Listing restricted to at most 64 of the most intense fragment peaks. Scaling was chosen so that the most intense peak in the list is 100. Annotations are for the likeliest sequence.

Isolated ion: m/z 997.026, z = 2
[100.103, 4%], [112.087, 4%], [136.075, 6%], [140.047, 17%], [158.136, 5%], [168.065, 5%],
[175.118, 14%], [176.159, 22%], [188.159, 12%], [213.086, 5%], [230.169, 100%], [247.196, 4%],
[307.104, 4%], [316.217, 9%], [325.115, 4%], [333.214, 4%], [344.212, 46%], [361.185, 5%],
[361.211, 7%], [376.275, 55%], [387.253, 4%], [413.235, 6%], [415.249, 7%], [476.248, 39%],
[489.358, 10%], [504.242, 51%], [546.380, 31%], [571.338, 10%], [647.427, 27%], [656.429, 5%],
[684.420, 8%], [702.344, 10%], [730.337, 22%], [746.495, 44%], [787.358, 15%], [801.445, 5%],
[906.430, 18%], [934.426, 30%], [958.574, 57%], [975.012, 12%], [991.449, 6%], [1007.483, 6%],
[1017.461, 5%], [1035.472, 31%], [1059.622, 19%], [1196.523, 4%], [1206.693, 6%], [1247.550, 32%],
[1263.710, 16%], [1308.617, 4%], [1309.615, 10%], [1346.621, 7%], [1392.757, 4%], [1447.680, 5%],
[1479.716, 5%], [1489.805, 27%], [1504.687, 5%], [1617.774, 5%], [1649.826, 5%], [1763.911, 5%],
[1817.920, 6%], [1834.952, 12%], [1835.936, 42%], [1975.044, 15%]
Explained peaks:
mz,ion
213.086,int. PD
230.169,intact tag
316.217,a1
344.212,b1
376.275,y1
476.248,a2
489.358,y2
504.242,b2
546.380,y3
647.427,y4
702.344,a4
730.337,b4
746.495,y5
787.358,b5
906.430,a6
934.426,b6
958.574,y7
1007.483,a7
1017.461,b7-H2O
1035.472,b7
1059.622,y8
1206.693,y9
1247.550,b9
1263.710,y10
1346.621,b10
1392.757,y11
1447.680,b11
1489.805,y12
1504.687,b12
1617.774,b13
1649.826,y13
Shortlist:
1. [TMT6plex]-NC[Carbamidomethyl]PEGFTPDVTGLK[TMT6plex] (near certain, 99%)
Modifications: a TMT 6/10/11-plex tag on the N-terminus, carbamidomethylation on C2 and a TMT 6/10/11-plex tag on K14
Explained intensity: 72%
Backbone bonds with an ion: 12 of 13
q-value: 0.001
Protein match: Uncharacterized protein (NEMVEDRAFT_v1g212, A7SBZ1)
Taxon: Nematostella vectensis
Specificity: one end was not made by the enzyme
Residues the ladder does not order: P8-D9

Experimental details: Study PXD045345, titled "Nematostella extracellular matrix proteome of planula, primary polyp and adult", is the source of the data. Sample origin: Nematostella vectensis. Sample conditions: material: decellularized mesoglea (extracellular matrix). Peptides were produced with trypsin as the protease. For these measurements the instrument was Q Exactive.